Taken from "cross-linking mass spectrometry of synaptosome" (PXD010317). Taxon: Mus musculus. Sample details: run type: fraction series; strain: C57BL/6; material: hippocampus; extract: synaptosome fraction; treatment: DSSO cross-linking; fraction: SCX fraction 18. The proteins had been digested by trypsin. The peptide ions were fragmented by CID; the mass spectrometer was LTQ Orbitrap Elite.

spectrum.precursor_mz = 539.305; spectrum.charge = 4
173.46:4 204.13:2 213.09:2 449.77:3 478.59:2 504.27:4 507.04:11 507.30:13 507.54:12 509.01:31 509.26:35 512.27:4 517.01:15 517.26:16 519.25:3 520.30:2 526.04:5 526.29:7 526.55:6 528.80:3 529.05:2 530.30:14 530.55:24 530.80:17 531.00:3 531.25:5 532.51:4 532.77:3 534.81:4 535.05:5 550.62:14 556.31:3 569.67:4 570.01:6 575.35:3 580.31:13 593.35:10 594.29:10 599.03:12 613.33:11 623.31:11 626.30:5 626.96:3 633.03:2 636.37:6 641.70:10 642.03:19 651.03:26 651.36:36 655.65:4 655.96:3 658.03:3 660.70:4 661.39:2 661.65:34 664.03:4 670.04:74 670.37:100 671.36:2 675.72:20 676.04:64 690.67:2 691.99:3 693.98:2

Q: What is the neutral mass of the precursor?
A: Taking the proton mass 1.00728 off the m/z and then multiplying by 4 gives 2153.191 Da.

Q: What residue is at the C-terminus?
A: The residue is lysine (K).

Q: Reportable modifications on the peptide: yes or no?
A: Yes, list acetylation on the N-terminus.

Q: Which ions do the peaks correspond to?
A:
y2	204.13
y16+++	575.35
y17+++	599.03
y18+++	642.03
y19+++	675.72
y19++++	507.04
b14+++	504.27
b16+++	580.31
b17+++	613.33
b18+++	651.03
b19+++	670.04
b2-H2O	213.09
parent-H2O++++	534.81
parent-NH3++++	535.05
y19++++ 13C	507.30
y19++++ 13C2	507.54
b18+++ 13C	651.36
b19+++ 13C	670.37

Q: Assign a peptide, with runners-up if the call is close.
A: (ac)-STEASARPLRVGSRVEVIGK, very likely, 95%